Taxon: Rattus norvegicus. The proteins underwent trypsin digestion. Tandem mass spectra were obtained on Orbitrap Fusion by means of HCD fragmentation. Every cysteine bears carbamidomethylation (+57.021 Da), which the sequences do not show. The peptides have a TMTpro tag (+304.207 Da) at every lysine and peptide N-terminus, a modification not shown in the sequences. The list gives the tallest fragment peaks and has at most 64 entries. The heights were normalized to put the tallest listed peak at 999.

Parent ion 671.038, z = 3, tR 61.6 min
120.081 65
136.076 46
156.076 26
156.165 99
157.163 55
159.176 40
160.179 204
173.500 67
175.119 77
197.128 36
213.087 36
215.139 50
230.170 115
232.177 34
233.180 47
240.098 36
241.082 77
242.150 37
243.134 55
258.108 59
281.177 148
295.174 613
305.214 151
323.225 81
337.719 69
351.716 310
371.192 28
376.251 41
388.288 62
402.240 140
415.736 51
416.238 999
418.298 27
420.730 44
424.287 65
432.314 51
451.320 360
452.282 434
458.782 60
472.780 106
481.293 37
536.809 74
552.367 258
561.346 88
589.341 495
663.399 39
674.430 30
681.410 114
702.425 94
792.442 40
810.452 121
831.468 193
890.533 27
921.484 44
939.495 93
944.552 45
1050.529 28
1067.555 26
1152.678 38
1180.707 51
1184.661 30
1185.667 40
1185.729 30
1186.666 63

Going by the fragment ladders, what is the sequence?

The precursor is at m/z 671.038, its charge is 3+, and its neutral mass is 2010.092 Da.

y ions: C-terminus first, starting mass water plus a proton (19.018):
y1 451.320: +432.302 = K(+304.21)
y2 552.367: +101.047 = T
y3 681.410: +129.043 = E
y4 810.452: +129.042 = E
y5 939.495: +129.043 = E
y6 1067.555: +128.060 = Q
How far from the last y ion to MH+? 943.54 = a gap that this step does not resolve

From the N-terminus, the b series, with one proton (1.007) as its origin:
b1 452.282: +451.275 = F with the terminal +304.21
b2 589.341: +137.059 = H
b3 702.425: +113.084 = L/I
b4 831.468: +129.043 = E
b5 944.552: +113.084 = L/I

So the match is FHLEIQEEETK, and its mass works out to 2010.092 Da. Caveat: nothing in these steps tells L from I.

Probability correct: 0.99
Ion assignments: [(120.081, "imm. F"), (215.139, "internal LE-CO"), (240.098, "internal QE-H2O"), (242.150, "internal IQ"), (243.134, "internal LE"), (258.108, "internal QE"), (295.174, "b2++"), (305.214, "whole tag"), (351.716, "b3++"), (371.192, "internal EIQ"), (416.238, "b4++"), (424.287, "a1"), (451.320, "y1"), (452.282, "b1"), (472.780, "b5++"), (536.809, "b6++"), (552.367, "y2"), (561.346, "a2"), (589.341, "b2"), (663.399, "y3-H2O"), (674.430, "a3"), (681.410, "y3"), (702.425, "b3"), (792.442, "y4-H2O"), (810.452, "y4"), (831.468, "b4"), (921.484, "y5-H2O"), (939.495, "y5"), (944.552, "b5"), (1050.529, "y6-NH3"), (1067.555, "y6")]